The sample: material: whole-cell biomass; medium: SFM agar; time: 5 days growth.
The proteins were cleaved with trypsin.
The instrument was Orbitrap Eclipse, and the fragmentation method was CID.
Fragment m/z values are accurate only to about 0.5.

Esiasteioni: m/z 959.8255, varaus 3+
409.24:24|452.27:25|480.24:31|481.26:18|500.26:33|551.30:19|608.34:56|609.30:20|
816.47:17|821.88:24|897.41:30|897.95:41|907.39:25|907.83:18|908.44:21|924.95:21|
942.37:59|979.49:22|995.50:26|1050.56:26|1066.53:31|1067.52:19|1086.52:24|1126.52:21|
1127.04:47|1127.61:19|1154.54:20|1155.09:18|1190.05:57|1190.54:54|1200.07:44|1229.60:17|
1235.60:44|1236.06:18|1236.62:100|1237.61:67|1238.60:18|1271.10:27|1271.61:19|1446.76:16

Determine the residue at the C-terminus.
That is arginine (R).

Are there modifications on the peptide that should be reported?
Yes. To report: a TMTpro tag on the N-terminus.

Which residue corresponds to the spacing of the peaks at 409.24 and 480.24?
The gap is 71.00, which matches alanine (A), residue mass 71.04.

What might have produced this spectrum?
- [TMTpro]-FPETTVAGEPITTYASNSVGAAAYR | confident

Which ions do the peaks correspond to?
409.24 [y3+], 480.24 [y4+], 551.30 [y5+], 608.34 [y6+], 908.44 [y9+], 995.50 [y10+], 1066.53 [y11+], 1229.60 [y12+], 821.88 [y16++], 452.27 [b1+], 979.49 [b6+], 1050.56 [b7+], 1236.62 [b9+], 1446.76 [b11+], 942.37 [b15++], 1086.52 [b18++], 1200.07 [b21++], 1235.60 [b22++], 1271.10 [b23++], 897.41 [b14-H2O++], 1126.52 [b19-H2O++], 1155.09 [b20-H2O++], 1190.54 [b21-H2O++], 609.30 [y6+ iso1], 1067.52 [y11+ iso1], 1237.61 [b9+ iso1]

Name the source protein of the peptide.
ParA family protein (J4032_24880, A0ABY3WNR8), residues 340 to 364; it is shared, with other genes numbering 1.